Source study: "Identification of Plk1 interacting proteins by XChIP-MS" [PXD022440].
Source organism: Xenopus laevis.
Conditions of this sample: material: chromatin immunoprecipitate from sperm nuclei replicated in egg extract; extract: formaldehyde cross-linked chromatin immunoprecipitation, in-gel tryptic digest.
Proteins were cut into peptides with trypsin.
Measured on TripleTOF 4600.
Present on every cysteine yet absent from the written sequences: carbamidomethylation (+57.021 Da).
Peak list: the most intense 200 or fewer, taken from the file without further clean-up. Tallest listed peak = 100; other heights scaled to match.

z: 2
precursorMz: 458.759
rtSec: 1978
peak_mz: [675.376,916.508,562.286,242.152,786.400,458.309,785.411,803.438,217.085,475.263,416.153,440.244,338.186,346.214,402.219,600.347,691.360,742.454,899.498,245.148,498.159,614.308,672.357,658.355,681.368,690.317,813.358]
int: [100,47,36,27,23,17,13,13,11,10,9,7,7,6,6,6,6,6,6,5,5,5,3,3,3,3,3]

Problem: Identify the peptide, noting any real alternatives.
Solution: IQISEAQK, probability 95%

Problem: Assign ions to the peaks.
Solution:
m/z 675.376: y6
m/z 562.286: y5
m/z 242.152: b2
m/z 786.400: y7-NH3
m/z 785.411: y7-H2O
m/z 803.438: y7
m/z 217.085: int SE
m/z 475.263: y4
m/z 338.186: y6 2+
m/z 346.214: y3
m/z 402.219: y7 2+
m/z 658.355: y6-NH3

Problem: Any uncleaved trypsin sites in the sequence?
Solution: It has none.

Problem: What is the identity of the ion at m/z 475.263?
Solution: The signal at m/z 475.263 corresponds to y4, namely the last 4 residues (EAQK), charge 1+.